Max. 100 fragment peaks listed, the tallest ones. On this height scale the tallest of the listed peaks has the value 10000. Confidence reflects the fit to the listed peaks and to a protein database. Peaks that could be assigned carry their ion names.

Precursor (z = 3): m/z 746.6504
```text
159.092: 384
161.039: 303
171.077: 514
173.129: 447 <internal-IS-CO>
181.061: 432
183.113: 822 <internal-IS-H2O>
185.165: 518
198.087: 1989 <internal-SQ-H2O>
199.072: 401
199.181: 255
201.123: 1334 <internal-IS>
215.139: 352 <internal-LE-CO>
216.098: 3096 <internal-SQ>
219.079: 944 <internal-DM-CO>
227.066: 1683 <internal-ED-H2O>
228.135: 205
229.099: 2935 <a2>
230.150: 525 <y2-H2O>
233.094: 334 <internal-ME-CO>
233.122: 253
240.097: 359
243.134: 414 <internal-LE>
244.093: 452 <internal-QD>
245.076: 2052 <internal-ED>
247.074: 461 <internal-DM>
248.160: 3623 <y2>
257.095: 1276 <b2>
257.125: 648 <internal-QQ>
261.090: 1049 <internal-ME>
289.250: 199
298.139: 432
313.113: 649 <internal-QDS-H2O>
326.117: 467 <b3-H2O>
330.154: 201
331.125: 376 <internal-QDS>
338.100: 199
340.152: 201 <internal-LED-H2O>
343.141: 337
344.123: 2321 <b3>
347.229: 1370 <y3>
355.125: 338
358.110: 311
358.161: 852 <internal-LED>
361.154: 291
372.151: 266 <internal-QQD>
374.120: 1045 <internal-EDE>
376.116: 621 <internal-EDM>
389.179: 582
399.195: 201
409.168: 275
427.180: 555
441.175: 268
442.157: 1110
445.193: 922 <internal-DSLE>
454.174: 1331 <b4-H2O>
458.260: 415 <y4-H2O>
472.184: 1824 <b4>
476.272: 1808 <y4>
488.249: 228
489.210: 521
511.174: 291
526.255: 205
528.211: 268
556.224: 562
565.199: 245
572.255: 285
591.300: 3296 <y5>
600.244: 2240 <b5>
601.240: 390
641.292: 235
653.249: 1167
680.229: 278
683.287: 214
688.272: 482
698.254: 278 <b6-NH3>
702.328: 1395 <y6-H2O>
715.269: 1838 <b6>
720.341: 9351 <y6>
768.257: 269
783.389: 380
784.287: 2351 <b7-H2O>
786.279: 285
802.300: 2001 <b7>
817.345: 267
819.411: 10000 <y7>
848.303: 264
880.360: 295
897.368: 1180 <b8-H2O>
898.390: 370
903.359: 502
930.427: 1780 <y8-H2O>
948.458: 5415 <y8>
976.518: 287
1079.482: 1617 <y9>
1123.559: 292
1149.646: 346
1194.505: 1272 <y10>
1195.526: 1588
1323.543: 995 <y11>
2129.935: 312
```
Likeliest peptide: C[+39.9949]ISQQDSLEDMEVEDEVTK 75%
Neutral mass: 2236.929 Da

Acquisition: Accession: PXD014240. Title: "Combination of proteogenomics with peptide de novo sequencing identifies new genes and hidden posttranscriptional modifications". Organism(s): Sordaria macrospora. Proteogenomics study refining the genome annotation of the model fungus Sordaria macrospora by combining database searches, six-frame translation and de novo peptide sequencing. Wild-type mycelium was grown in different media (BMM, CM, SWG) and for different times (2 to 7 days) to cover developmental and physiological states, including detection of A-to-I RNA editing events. Experimental condition: strain: R19027 (wild type); genotype: wild type; genome: PRJNA391581; material: mycelium; time: 7 days; medium: BMM liquid medium; method: trypsin digestion, pH 8. Digestion enzyme: trypsin.